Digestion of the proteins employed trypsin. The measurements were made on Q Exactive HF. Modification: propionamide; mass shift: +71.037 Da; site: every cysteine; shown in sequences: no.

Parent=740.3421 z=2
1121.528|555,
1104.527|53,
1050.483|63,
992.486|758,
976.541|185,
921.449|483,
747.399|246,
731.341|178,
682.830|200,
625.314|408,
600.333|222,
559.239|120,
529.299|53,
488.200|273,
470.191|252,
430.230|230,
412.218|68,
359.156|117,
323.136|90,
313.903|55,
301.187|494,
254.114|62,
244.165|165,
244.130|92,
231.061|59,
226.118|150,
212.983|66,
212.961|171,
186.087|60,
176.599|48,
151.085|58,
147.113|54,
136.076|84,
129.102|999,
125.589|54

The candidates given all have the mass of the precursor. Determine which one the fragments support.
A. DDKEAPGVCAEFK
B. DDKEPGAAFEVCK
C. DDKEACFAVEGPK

C
Looking at matched b and y ions, we get 10 for A, 8 for B and 16 for C.

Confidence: 99%
Fragment matches: 129.102 y1-H2O | 992.486 y9 | 1121.528 y10 | 301.187 y3 | 921.449 y8 | 625.314 y11++ | 488.200 b4 | 470.191 b4-H2O | 747.399 y7 | 430.230 y4 | 600.333 y6 | 682.830 y12++ | 731.341 precursor-H2O++ | 244.165 y2 | 559.239 b5 | 359.156 b3 | 244.130 int. DK | 412.218 y4-H2O | 231.061 b2 | 147.113 y1 | 529.299 y5